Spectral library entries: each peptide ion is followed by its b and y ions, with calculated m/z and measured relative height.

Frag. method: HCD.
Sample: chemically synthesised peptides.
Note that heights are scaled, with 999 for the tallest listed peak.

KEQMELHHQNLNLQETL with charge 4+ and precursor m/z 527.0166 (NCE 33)
132.102 999 y1+
233.150 470 y2+
258.145 40 b2+
362.192 10 y3+
386.203 40 b3+
387.854 20 b9+++
425.868 160 b10+++
448.718 10 b7++
463.563 100 b11+++
501.577 460 b12+++
517.244 100 b4+
530.274 20 y13+++
539.272 230 b13+++
581.277 130 b9++
581.958 20 b14+++
624.972 30 b15+++
638.299 440 b10++
646.286 50 b5+
694.841 280 b11++
751.862 949 b12++
759.371 40 b6+
794.908 70 y13++
808.404 350 b13++
872.433 100 b14++
896.429 60 b7+
936.955 30 b15++
1033.488 20 b8+

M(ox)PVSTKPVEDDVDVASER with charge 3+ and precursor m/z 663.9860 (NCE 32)
175.119 220 y1+
245.095 180 b2+
304.162 40 y2+
344.164 260 b3+
391.194 200 y3+
428.733 20 b8++
431.196 20 b4+
462.231 599 y4+
493.255 60 b9++
532.244 20 b5+
550.768 60 b10++
561.299 519 y5+
608.282 180 b11++
660.339 40 b6+
665.810 160 y12++
676.326 999 y6+
715.329 120 b13++
729.857 100 y13++
757.391 40 b7+
775.394 260 y7+
780.381 40 y14++
823.897 340 y15++
856.460 40 b8+
873.431 180 y16++
890.421 220 y8+
921.958 200 y17++
985.502 20 b9+
1005.448 220 y9+
1134.491 200 y10+
1215.556 40 b11+
1233.559 60 y11+
1330.612 420 y12+

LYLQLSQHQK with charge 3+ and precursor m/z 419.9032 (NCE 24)
147.113 40 y1+
275.171 80 y2+
277.155 320 b2+
314.164 30 y5++
370.706 50 y6++
390.239 20 b3+
412.230 100 y3+
434.735 230 y7++
491.277 999 y8++
518.297 40 b4+
540.289 50 y4+
572.809 679 y9++
627.321 330 y5+
740.405 549 y6+
868.464 140 y7+

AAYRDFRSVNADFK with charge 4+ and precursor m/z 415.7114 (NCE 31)
143.081 101 b2+
147.113 569 y1+
240.626 13 y4++
294.181 999 y2+
409.208 76 y3+
440.725 51 b7++
480.245 63 y4+
484.241 126 b8++
506.588 291 y12+++
530.267 329 y13+++
533.775 190 b9++
542.283 367 y9++
590.797 379 b10++
594.288 25 y5+
599.796 51 y10++
626.315 63 b11++
683.829 38 b12++
780.389 25 y7+

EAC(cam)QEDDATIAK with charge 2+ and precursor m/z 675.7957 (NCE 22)
147.113 130 y1+
201.087 40 b2+
218.150 460 y2+
331.234 150 y3+
361.118 130 b3+
432.282 150 y4+
489.176 50 b4+
495.741 90 y9++
503.319 80 y5+
575.756 999 y10++
611.274 70 y11++
618.219 50 b5+
618.346 120 y6+
733.246 20 b6+
733.373 420 y7+
848.273 10 b7+
862.415 470 y8+
919.310 20 b8+
990.474 320 y9+
1020.357 20 b9+
1133.442 30 b10+
1150.505 60 y10+
1204.479 20 b11+

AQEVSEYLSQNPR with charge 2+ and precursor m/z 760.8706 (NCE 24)
175.119 20 y1+
200.103 649 b2+
272.172 320 y2+
329.146 719 b3+
386.215 280 y3+
428.214 300 b4+
514.273 170 y4+
515.246 70 b5+
547.267 20 y9++
601.305 749 y5+
644.289 90 b6+
661.323 40 y11++
714.389 440 y6+
725.352 30 y12++
807.352 110 b7+
877.453 470 y7+
920.436 100 b8+
1006.495 260 y8+
1093.527 999 y9+
1135.527 20 b10+
1192.596 310 y10+
1249.570 40 b11+
1321.638 340 y11+

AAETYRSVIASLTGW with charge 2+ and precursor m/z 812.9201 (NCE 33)
143.081 110 b2+
205.097 999 y1+
262.119 879 y2+
272.124 50 b3+
363.166 450 y3+
373.172 20 b4+
439.722 80 b8++
476.250 60 y4+
496.264 120 b9++
531.783 70 b10++
563.282 30 y5+
575.299 50 b11++
634.320 20 y6+
682.364 70 b13++
692.336 60 b6+
710.875 10 b14++
779.368 50 b7+
878.437 260 b8+
991.521 340 b9+
1062.558 320 b10+
1089.605 20 y10+
1149.590 350 b11+
1252.668 20 y11+
1262.674 260 b12+
1353.716 20 y12+
1363.722 140 b13+
1420.743 120 b14+